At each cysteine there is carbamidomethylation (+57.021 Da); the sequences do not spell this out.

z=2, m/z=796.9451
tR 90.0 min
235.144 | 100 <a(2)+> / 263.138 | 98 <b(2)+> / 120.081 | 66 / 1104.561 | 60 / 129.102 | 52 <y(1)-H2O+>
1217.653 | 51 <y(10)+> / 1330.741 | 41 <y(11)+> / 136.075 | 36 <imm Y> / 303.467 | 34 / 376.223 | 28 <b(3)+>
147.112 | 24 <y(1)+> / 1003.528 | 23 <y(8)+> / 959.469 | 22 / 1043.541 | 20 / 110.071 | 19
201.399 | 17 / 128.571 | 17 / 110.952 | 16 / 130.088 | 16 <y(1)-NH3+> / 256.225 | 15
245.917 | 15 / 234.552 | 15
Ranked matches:
1. YVILTDEELKELK (probable)
Modified residues: none | Monoisotopic mass: 1591.8709 Da | Cleavages seen: 4 of 12 | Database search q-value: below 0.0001 | Precursor neutral mass: 1591.876 Da

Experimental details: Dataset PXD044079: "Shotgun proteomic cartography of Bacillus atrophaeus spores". The biological source of the sample is Bacillus atrophaeus ATCC 9372. The proteins underwent trypsin digestion. MS instrument: Q Exactive HF.